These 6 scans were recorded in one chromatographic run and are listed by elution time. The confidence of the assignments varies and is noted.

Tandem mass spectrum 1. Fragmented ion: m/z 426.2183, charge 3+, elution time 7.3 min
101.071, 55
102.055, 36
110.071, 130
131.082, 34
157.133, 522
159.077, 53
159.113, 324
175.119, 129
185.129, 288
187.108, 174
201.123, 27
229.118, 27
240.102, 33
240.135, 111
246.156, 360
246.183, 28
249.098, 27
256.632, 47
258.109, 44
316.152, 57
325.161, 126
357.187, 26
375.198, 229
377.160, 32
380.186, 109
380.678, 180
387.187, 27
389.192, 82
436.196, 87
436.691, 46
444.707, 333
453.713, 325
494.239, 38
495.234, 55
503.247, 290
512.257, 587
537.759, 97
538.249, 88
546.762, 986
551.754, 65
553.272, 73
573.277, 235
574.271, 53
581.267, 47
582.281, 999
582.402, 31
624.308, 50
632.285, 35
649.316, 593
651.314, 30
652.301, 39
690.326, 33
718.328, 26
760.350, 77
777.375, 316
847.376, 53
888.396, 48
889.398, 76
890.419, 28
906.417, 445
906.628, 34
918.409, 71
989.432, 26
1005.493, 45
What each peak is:
175.119: y(1)
246.156: y(2)
375.198: y(3)
512.257: y(4)
256.632: y(4)(2+)
649.316: y(5)
325.161: y(5)(2+)
777.375: y(6)
389.192: y(6)(2+)
906.417: y(7)
453.713: y(7)(2+)
1005.493: y(8)
503.247: y(8)(2+)
546.762: y(9)(2+)
582.281: y(10)(2+)
185.129: b(2)
357.187: y(3)-18
495.234: y(4)-17
632.285: y(5)-17
760.350: y(6)-17
380.186: y(6)-18(2+)
380.678: y(6)-17(2+)
889.398: y(7)-17
444.707: y(7)-18(2+)
537.759: y(9)-18(2+)
538.249: y(9)-17(2+)
573.277: y(10)-18(2+)
157.133: a(2)
131.082: internal-AS-28
159.077: internal-AS
159.113: internal-SV-28
187.108: internal-SV
201.123: internal-VE-28
229.118: internal-VE
258.109: internal-EQ
316.152: internal-SVE
387.187: internal-ASVE
494.239: internal-VEQH
101.071: Q immonium
102.055: E immonium
110.071: H immonium
Peptide: IASVEQHHEAR
Estimated confidence: 99%

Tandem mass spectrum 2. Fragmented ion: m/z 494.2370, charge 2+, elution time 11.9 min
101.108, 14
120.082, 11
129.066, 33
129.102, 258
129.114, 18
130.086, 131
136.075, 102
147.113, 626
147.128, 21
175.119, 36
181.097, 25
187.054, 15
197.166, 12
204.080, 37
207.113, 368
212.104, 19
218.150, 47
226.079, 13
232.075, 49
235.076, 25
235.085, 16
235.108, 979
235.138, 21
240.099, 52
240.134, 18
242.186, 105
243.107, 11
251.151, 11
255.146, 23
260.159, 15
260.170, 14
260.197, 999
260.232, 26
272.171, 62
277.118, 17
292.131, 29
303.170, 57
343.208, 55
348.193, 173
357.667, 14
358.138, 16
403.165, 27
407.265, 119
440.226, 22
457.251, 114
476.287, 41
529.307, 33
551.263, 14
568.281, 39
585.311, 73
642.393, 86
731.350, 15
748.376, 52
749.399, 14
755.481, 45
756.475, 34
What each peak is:
175.119: y(1)
272.171: y(2)
343.208: y(3)
457.251: y(4)
585.311: y(5)
748.376: y(6)
240.099: b(2)
403.165: b(3)
255.146: y(2)-17
440.226: y(4)-17
568.281: y(5)-17
731.350: y(6)-17
212.104: a(2)
129.114: R immonium
136.075: Y immonium
Peptide: [-17.0265]-QQYQNAPR
Estimated confidence: 90%

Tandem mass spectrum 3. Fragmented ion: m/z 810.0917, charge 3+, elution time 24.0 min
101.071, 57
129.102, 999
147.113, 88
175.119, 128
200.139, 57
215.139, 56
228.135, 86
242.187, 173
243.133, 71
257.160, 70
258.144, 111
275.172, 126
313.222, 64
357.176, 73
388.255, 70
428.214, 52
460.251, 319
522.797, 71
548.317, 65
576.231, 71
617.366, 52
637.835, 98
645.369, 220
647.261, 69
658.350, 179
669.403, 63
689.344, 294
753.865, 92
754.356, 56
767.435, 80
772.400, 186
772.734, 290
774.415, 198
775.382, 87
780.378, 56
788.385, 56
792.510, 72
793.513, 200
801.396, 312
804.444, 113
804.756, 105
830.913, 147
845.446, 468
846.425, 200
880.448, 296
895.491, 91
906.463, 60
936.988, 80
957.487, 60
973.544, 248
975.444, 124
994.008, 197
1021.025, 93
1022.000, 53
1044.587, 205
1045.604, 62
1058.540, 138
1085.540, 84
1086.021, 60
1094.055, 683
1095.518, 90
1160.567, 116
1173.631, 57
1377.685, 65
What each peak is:
147.113: y(1)
275.172: y(2)
388.255: y(3)
617.366: y(5)
658.350: y(11)(2+)
780.378: y(13)(2+)
830.913: y(14)(2+)
880.448: y(15)(2+)
936.988: y(16)(2+)
994.008: y(17)(2+)
1058.540: y(18)(2+)
1094.055: y(19)(2+)
772.400: y(20)(3+)
242.187: b(2)
313.222: b(3)
669.403: b(6)
906.463: b(16)(2+)
1021.025: b(18)(2+)
129.102: y(1)-18
257.160: y(2)-18
258.144: y(2)-17
957.487: y(8)-17
1085.540: y(19)-17(2+)
357.176: internal-ENI
428.214: internal-AENI
101.071: Q immonium
772.734: y(20)(3+) M+1
Peptide: LKAENIVTEDGQRDLETQIQK
Estimated confidence: 99%

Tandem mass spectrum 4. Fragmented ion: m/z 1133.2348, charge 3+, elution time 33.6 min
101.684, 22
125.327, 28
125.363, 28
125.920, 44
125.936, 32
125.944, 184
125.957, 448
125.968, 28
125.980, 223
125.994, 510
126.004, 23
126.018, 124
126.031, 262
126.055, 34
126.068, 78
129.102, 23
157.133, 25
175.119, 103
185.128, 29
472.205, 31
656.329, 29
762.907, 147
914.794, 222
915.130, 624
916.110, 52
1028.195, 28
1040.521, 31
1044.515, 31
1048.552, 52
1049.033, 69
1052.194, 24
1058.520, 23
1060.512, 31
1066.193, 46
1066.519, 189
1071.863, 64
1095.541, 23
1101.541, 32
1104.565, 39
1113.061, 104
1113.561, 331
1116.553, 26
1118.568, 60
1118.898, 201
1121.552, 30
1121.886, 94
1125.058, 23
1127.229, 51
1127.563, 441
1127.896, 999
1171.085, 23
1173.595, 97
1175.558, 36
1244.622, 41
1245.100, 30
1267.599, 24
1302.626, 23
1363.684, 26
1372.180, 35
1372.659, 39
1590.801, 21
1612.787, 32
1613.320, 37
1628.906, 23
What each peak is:
175.119: y(1)
762.907: y(13)(2+)
1048.552: y(18)(2+)
1113.061: y(19)(2+)
1071.863: y(28)(3+)
1095.541: y(29)(3+)
185.128: b(2)
656.329: b(7)
1173.595: b(11)
1302.626: b(12)
1104.565: y(19)-17(2+)
157.133: a(2)
1127.229: parent-18(3+)
1127.563: parent-17(3+)
1127.896: parent-17(3+) M+1
Peptide: IAPTGTDVRFDENQISEGRNFANKLYNATR
Estimated confidence: 60%

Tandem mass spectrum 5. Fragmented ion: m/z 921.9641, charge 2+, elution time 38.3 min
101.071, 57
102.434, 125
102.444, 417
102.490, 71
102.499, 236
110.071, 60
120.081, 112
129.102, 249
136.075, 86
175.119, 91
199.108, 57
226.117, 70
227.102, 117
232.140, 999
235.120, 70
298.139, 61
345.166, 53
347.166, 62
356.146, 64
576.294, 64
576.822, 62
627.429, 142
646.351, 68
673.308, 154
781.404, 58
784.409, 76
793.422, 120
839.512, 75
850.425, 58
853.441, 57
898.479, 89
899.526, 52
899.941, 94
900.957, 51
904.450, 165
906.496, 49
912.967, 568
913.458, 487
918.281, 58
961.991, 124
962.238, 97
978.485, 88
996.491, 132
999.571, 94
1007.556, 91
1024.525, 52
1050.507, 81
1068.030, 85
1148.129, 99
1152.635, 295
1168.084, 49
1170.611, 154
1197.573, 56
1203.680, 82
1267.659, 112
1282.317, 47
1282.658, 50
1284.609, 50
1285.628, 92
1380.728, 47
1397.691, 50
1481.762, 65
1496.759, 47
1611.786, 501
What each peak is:
175.119: y(1)
232.140: y(2)
347.166: y(3)
646.351: y(6)
793.422: y(7)
906.496: y(8)
1007.556: y(9)
1170.611: y(10)
1285.628: y(11)
673.308: b(7)
1050.507: b(10)
1197.573: b(11)
1284.609: b(12)
1397.691: b(13)
1496.759: b(14)
1611.786: b(15)
129.102: a(2)
912.967: parent-18(2+)
913.458: parent-17(2+)
120.081: F immonium
136.075: Y immonium
Peptide: GVGMGRDYTIFSLVDGR
Estimated confidence: 99%
Likely interfering peptide: LGMHLAGTSQPEESISYFDEILDPSEPDPVRKK [z=4] - y(5) 627.429, b(8) 781.404, y(7) 839.512, b(10) 996.491, y(10) 1152.635, y(11) 1267.659

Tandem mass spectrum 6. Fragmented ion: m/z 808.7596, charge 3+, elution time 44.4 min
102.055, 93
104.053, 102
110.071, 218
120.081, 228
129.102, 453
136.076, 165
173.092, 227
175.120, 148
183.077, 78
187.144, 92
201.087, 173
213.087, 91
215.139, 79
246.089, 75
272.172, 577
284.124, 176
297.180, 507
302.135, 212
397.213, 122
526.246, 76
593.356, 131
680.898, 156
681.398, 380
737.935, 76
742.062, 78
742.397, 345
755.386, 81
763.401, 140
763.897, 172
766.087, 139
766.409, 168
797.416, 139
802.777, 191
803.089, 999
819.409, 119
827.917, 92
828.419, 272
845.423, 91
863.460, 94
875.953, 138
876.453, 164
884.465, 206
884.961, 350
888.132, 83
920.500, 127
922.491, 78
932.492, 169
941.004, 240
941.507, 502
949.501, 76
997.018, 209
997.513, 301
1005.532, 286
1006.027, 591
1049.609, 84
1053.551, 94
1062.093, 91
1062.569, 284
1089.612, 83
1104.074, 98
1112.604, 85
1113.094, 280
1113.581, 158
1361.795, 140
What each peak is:
175.120: y(1)
593.356: y(4)
297.180: y(4)(2+)
763.401: y(12)(2+)
827.917: y(13)(2+)
884.465: y(14)(2+)
941.004: y(15)(2+)
1005.532: y(16)(2+)
1112.604: y(18)(2+)
742.062: y(18)(3+)
201.087: b(2)
302.135: b(3)
819.409: y(13)-17(2+)
875.953: y(14)-17(2+)
932.492: y(15)-17(2+)
997.018: y(16)-17(2+)
1053.551: y(17)-17(2+)
1104.074: y(18)-17(2+)
183.077: b(2)-18
284.124: b(3)-18
397.213: b(4)-18
526.246: b(5)-18
102.055: a(1)
173.092: a(2)
803.089: parent-17(3+)
187.144: internal-TL-28
215.139: internal-TL
120.081: F immonium
136.076: Y immonium
763.897: y(12)(2+) M+1
876.453: y(14)-17(2+) M+1
884.961: y(14)(2+) M+1
941.507: y(15)(2+) M+1
997.513: y(16)-17(2+) M+1
1006.027: y(16)(2+) M+1
Peptide: EATLELLESFREQLGDVRYR
Estimated confidence: 90%

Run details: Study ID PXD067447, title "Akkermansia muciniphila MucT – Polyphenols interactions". Species of origin: Akkermansia muciniphila ATCC BAA-835. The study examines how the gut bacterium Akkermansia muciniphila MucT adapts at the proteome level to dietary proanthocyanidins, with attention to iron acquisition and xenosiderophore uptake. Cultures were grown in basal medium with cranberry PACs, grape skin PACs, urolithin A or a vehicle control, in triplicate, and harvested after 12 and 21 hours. The sample: strain: MucT (ATCC BAA-835); material: cells; medium: basal medium; treatment: vehicle control; time: 21 h. Digestion: trypsin. These are HCD spectra acquired on Orbitrap Exploris 480.